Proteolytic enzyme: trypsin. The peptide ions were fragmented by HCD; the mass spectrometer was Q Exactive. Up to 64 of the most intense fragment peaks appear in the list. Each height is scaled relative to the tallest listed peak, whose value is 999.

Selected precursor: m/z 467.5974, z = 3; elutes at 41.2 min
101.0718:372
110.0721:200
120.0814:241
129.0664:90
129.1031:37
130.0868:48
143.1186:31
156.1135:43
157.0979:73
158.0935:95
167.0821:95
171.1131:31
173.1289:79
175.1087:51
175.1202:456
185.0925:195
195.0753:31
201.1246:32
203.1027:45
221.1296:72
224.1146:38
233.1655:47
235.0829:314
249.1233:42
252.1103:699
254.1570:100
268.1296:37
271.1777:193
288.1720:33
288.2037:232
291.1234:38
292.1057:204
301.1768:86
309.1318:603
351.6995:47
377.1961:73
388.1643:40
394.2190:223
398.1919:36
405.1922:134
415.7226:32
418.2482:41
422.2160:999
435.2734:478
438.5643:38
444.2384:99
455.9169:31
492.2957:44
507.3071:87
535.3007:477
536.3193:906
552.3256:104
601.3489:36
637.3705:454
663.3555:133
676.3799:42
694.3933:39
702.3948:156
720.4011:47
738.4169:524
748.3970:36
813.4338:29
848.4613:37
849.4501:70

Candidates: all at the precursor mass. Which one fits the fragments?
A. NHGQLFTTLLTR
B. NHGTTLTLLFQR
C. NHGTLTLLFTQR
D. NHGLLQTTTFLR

D fits best. How many b and y ions does each candidate match? 3 for A, 3 for B, 3 for C and 11 for D.

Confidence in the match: 99%
Labelled peaks: 175.1202: y1, 288.2037: y2, 435.2734: y3, 536.3193: y4, 637.3705: y5, 738.4169: y6, 252.1103: b2, 309.1318: b3, 422.2160: b4, 535.3007: b5, 663.3555: b6, 158.0935: y1-NH3, 271.1777: y2-NH3, 418.2482: y3-NH3, 720.4011: y6-H2O, 848.4613: y7-H2O, 849.4501: y7-NH3, 235.0829: b2-NH3, 291.1234: b3-H2O, 292.1057: b3-NH3, 405.1922: b4-NH3, 224.1146: a2, 394.2190: a4, 507.3071: a5, 143.1186: GL-CO internal, 171.1131: GL internal, 175.1087: TT-CO internal, 185.0925: TT-H2O internal, 203.1027: TT internal, 221.1296: TF-CO internal, 249.1233: TF internal, 101.0718: Imm-Q, 110.0721: Imm-H, 120.0814: Imm-F